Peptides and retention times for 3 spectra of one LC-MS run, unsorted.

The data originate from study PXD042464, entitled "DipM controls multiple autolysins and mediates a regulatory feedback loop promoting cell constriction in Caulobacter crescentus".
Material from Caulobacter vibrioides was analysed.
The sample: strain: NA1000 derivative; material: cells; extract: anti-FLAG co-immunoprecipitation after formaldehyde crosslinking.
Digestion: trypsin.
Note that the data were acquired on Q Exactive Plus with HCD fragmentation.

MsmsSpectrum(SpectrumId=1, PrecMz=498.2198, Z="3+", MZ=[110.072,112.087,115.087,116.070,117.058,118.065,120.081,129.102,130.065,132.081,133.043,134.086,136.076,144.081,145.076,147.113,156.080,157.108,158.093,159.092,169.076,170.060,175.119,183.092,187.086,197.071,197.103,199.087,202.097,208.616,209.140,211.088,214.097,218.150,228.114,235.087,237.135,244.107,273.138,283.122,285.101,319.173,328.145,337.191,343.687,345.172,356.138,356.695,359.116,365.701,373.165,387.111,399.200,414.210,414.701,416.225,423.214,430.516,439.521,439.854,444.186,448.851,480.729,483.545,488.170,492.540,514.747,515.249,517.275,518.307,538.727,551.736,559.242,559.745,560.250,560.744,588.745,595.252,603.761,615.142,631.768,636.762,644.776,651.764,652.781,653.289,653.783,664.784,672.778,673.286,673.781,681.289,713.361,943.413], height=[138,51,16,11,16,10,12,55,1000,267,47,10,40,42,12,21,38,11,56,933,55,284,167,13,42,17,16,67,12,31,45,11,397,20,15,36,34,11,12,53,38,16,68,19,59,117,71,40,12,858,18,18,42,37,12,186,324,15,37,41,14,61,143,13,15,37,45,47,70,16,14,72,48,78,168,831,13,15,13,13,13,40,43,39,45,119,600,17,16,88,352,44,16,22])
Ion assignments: 175.119 (y1), 319.173 (y3), 416.225 (y4), 208.616 (y4^2), 517.275 (y5), 337.191 (y6^2), 365.701 (y7^2), 423.214 (y8^2), 480.729 (y9^2), 560.744 (y10^2), 653.783 (y11^2), 373.165 (b2), 157.108 (y1-18), 158.093 (y1-17), 399.200 (y4-17), 356.695 (y7-18^2), 414.210 (y8-18^2), 414.701 (y8-17^2), 551.736 (y10-18^2), 644.776 (y11-18^2), 345.172 (a2), 492.540 (precursor-17^3), 444.186 (internal-N(+0.98)DGR), 112.087 (imm. R-17), 133.043 (imm. C(cam)), 159.092 (imm. W)
What it could be:
  WWC(+57.02)N(+0.98)DGRTPGSR (confidence 99%)
Recorded at 21.9 min

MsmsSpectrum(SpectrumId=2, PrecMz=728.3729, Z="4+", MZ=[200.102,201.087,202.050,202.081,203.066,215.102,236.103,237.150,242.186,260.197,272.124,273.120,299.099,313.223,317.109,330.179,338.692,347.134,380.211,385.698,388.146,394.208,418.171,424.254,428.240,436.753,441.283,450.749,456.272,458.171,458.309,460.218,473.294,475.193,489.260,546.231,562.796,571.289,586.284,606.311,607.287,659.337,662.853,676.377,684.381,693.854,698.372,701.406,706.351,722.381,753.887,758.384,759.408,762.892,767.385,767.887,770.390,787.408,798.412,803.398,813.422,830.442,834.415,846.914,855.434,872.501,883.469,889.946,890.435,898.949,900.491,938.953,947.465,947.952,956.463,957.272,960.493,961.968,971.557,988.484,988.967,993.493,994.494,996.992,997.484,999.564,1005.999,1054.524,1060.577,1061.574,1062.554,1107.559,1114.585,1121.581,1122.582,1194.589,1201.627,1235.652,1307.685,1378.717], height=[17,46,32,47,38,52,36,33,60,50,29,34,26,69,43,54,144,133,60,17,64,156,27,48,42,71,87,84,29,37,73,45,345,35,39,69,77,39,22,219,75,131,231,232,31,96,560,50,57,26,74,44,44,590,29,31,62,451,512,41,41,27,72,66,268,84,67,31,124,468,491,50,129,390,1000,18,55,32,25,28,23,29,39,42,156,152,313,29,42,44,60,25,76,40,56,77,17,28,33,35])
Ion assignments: 473.294 (y4), 237.150 (y4^2), 701.406 (y6), 830.442 (y7), 489.260 (y8^2), 562.796 (y9^2), 606.311 (y10^2), 662.853 (y11^2), 698.372 (y12^2), 762.892 (y13^2), 798.412 (y14^2), 855.434 (y15^2), 898.949 (y16^2), 956.463 (y17^2), 1005.999 (y18^2), 890.435 (y23^3), 242.186 (b2), 313.223 (b3), 441.283 (b4), 330.179 (b5^2), 787.408 (b6), 394.208 (b6^2), 900.491 (b7), 450.749 (b7^2), 999.564 (b8), 1114.585 (b9), 1201.627 (b10), 693.854 (b12^2), 571.289 (y5-17), 684.381 (y6-17), 813.422 (y7-17), 960.493 (y8-17), 1107.559 (y9-17), 1194.589 (y10-17), 1307.685 (y11-17), 1378.717 (y12-17), 753.887 (y13-18^2), 846.914 (y15-17^2), 889.946 (y16-18^2), 947.465 (y17-18^2), 947.952 (y17-17^2), 996.992 (y18-18^2), 997.484 (y18-17^2), 424.254 (b4-17), 770.390 (b6-17), 385.698 (b6-17^2), 883.469 (b7-17), 872.501 (a7), 200.102 (internal-AQ), 201.087 (internal-AE), 202.081 (internal-SN), 203.066 (internal-DS), 215.102 (internal-VD), 272.124 (internal-AEA), 273.120 (internal-SNA), 299.099 (internal-DSN-18), 317.109 (internal-DSN), 347.134 (internal-QW(+31.99)), 388.146 (internal-DSNA), 418.171 (internal-AQW(+31.99)), 460.218 (internal-W(+31.99)QL), 475.193 (internal-QW(+31.99)Q), 546.231 (internal-AQW(+31.99)Q)
What it could be:
  KIAQW(+31.99)QLVDSNAEALSFFELDAARR (confidence 90%)
Recorded at 61.9 min

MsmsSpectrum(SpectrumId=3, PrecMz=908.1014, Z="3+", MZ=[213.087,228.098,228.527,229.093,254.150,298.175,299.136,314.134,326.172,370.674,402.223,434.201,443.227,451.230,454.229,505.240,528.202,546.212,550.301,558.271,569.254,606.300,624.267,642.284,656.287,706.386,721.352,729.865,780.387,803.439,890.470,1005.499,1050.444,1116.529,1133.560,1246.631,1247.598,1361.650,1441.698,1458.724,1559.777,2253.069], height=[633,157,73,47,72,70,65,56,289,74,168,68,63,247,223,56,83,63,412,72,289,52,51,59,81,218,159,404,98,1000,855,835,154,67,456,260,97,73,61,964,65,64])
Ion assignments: 451.230 (y3), 550.301 (y4), 706.386 (y6), 803.439 (y7), 402.223 (y7^2), 890.470 (y8), 1005.499 (y9), 1133.560 (y10), 1246.631 (y11), 1458.724 (y13), 729.865 (y13^2), 1559.777 (y14), 780.387 (y14^2), 546.212 (b6), 1050.444 (b10), 1361.650 (b13), 434.201 (y3-17), 1116.529 (y10-17), 558.271 (y10-18^2), 1441.698 (y13-17), 721.352 (y13-17^2), 228.098 (b3-18), 299.136 (b4-18), 528.202 (b6-18), 213.087 (internal-PD), 229.093 (internal-NN), 254.150 (internal-PGV), 314.134 (internal-TPD), 326.172 (internal-PDL), 443.227 (internal-NNLT), 454.229 (internal-PDLQ), 505.240 (internal-LYNN), 569.254 (internal-PDLQD), 656.287 (internal-PDLQDS)
What it could be:
  SASANDLYNNLTPDLQDSPGVVFER (confidence 99%)
Recorded at 58.0 min